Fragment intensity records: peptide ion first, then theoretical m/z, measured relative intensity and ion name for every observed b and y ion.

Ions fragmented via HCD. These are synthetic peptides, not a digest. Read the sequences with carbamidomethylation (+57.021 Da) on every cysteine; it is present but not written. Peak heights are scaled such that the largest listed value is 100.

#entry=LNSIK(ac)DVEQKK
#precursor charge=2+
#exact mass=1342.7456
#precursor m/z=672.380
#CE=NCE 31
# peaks
916.510:100% = y7+
1116.626:58% = y9+
746.404:54% = y6+
558.817:50% = y9++
228.134:42% = b2+
315.166:40% = b3+
615.838:38% = y10++
1029.594:26% = y8+
631.377:24% = y5+
532.309:20% = y4+
458.759:18% = y7++
515.301:17% = y8++
147.113:14% = y1+
275.208:14% = y2+
403.266:14% = y3+
1230.669:7% = y10+
713.383:4% = b6+
812.451:1% = b7+
END

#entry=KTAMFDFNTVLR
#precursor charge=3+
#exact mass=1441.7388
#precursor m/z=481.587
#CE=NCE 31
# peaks
694.323:100% = b6+
488.319:74% = y4+
602.362:66% = y5+
288.203:59% = y2+
387.271:56% = y3+
432.228:35% = b4+
175.119:33% = y1+
749.430:27% = y6+
579.296:20% = b5+
841.391:14% = b7+
864.457:9% = y7+
301.187:6% = b3+
244.663:5% = y4++
955.434:5% = b8+
230.150:4% = b2+
528.745:4% = b9++
END

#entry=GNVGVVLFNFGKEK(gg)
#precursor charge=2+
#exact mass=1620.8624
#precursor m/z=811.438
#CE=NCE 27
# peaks
1096.579:100% = y8+
1195.647:99% = y9+
983.495:96% = y7+
836.426:58% = y6+
427.230:46% = b5+
575.315:34% = y4+
328.162:30% = b4+
722.383:30% = y5+
1351.737:28% = y11+
172.072:23% = b2+
526.298:23% = b6+
261.156:20% = y1+
639.382:16% = b7+
271.140:14% = b3+
518.293:12% = y3+
676.372:12% = y11++
725.906:12% = y12++
1361.721:11% = b13+
390.198:10% = y2+
1294.715:10% = y10+
782.928:8% = y13++
786.451:8% = b8+
1047.562:6% = b10+
598.327:4% = y9++
647.861:3% = y10++
900.494:3% = b9+
1232.679:3% = b12+
1450.805:2% = y12+
548.793:1% = y8++
1104.584:1% = b11+
END

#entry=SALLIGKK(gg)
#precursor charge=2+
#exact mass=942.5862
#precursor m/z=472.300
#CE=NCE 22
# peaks
559.356:100% = y4+
446.272:76% = y3+
672.440:62% = y5+
272.160:61% = b3+
385.245:49% = b4+
393.266:30% = y6++
498.329:18% = b5+
785.524:17% = y6+
159.076:14% = b2+
261.156:6% = y1+
389.251:5% = y2+
336.724:3% = y5++
428.784:2% = y7++
555.350:1% = b6+
END

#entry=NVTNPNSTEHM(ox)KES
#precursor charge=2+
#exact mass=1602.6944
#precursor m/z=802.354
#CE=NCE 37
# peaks
214.119:100% = b2+
1175.500:43% = y10+
315.166:31% = b3+
588.253:26% = y10++
647.282:24% = y5+
964.404:17% = y8+
363.187:12% = y3+
510.223:12% = y4+
776.324:7% = y6+
1078.447:7% = y9+
1390.590:7% = y12+
1094.486:6% = b10+
429.209:5% = b4+
1289.543:5% = y11+
547.747:4% = b10++
645.275:3% = y11++
539.727:2% = y9++
106.050:1% = y1+
END